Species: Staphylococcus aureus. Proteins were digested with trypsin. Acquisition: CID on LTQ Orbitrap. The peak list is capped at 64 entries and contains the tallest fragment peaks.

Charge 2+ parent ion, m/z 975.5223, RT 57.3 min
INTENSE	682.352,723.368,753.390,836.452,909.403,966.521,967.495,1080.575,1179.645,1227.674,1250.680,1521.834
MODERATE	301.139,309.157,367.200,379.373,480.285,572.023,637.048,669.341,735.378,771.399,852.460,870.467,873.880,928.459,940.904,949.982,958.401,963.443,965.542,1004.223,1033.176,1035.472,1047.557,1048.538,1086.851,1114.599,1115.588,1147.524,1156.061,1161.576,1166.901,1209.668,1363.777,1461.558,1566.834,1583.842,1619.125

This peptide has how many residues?
It contains 20 residues.

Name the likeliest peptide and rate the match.
GASGGVGTLAVLMLNELGYK [99%]

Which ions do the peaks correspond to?
367.200 -> y3; 480.285 -> y4; 682.352 -> b9-H2O; 723.368 -> y6; 753.390 -> b10-H2O; 771.399 -> b10; 836.452 -> y7; 852.460 -> b11-H2O; 870.467 -> b11; 965.542 -> b12-H2O; 966.521 -> precursor-H2O^2; 967.495 -> y8; 1080.575 -> y9; 1114.599 -> b13; 1179.645 -> y10; 1209.668 -> b14-H2O; 1227.674 -> b14; 1250.680 -> y11; 1363.777 -> y12; 1521.834 -> y14; 1566.834 -> b17-NH3; 1583.842 -> b17

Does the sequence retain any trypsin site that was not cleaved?
Missed sites: 0.

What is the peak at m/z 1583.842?
The peak at m/z 1583.842 is assigned to b17, which represents the first 17 residues (GASGGVGTLAVLMLNEL), charge 1+.

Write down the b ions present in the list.
b10, b11, b13, b14 and b17.